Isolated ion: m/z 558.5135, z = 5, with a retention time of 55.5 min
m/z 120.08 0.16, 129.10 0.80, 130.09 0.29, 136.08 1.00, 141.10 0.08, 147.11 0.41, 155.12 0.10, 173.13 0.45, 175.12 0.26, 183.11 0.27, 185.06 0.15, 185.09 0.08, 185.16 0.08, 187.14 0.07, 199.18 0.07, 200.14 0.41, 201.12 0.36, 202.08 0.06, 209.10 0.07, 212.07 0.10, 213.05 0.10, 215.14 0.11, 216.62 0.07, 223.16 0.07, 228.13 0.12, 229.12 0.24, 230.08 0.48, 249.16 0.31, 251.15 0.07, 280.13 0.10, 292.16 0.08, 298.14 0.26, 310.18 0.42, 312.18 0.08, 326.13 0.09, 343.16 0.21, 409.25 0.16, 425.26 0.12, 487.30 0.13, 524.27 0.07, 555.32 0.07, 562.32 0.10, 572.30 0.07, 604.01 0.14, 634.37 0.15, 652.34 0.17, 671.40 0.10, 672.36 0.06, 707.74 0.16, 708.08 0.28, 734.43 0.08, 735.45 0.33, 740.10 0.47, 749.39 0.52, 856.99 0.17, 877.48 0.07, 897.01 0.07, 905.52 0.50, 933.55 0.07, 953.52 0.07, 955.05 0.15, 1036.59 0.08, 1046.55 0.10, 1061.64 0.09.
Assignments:
147.11	y1
310.18	y2
409.25	y3
524.27	y4
671.40	y11(2+)
735.45	y12(2+)
707.74	y18(3+)
740.10	y19(3+)
229.12	b2
343.16	b3
129.10	y1-18
130.09	y1-17
292.16	y2-18
326.13	b3-17
201.12	a2
634.37	int(PPVRPS)
652.34	int(PVRPSD)
136.08	Y immonium
708.08	y18(3+) 13C
Top hit: IDNIDPPVRPSDKPLRLPLQDVYK - 0.90
Modifications: none; Calculated monoisotopic mass: 2787.5283 Da; Share of listed intensity explained: 46%; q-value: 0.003; Neutral mass: 2787.531 Da; Residues the ladder does not order: I1-D2, I4-D5, P7-D12, P14-Q20

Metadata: For digestion, trypsin was used. Instrument: Q Exactive; fragmentation: HCD.